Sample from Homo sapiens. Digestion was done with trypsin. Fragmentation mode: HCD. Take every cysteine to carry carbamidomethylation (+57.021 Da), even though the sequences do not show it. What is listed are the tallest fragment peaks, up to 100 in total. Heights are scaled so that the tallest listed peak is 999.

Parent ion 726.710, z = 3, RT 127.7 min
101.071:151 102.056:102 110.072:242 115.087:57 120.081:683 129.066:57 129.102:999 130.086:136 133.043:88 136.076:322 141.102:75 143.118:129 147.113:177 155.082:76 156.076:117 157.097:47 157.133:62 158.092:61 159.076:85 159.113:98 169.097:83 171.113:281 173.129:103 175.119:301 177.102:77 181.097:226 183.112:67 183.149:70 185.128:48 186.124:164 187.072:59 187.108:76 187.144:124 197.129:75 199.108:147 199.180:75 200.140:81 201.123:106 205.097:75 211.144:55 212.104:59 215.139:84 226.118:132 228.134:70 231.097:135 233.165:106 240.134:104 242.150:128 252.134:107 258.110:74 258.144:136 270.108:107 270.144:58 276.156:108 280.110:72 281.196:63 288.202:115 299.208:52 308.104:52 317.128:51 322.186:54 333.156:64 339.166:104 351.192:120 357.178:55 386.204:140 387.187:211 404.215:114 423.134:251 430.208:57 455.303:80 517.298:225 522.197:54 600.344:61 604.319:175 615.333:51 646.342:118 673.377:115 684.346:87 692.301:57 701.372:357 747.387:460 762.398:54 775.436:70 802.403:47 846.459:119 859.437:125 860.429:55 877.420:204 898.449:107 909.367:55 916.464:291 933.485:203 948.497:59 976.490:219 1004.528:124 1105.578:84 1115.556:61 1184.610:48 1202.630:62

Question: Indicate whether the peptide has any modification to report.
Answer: None to report.

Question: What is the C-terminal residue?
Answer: Residue: lysine (K).

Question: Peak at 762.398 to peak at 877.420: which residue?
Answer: gap=115.022; residue=aspartate (D); residue mass=115.027

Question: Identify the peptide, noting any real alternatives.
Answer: GKLGVCFDVPTASVTEIQEK
Confidence in the match: 99%

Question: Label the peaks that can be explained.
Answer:
- 101.071: immonium Q
- 102.056: immonium E
- 120.081: immonium F
- 129.102: y1-H2O
- 130.086: y1-NH3
- 133.043: immonium C(cam)
- 141.102: b3-H2O++
- 147.113: y1
- 169.097: b2-NH3
- 186.124: b2
- 252.134: int. PTA-H2O
- 258.144: y2-H2O
- 270.144: int. PTA
- 276.156: y2
- 281.196: b3-H2O
- 299.208: b3
- 317.128: int. GVC
- 357.178: int. PTAS
- 386.204: y3-H2O
- 387.187: y3-NH3
- 404.215: y3
- 423.134: int. CFD
- 430.208: b8-H2O++
- 455.303: b5
- 517.298: y4
- 615.333: b6
- 646.342: y5
- 747.387: y6
- 762.398: b7
- 846.459: y7
- 877.420: b8
- 916.464: y8-NH3
- 933.485: y8
- 948.497: a9
- 976.490: b9
- 1004.528: y9
- 1105.578: y10
- 1184.610: y11-H2O
- 1202.630: y11

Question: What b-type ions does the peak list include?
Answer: b2, b3, b5, b6, b7, b8 and b9.

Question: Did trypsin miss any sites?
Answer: 1 skipped, after K2.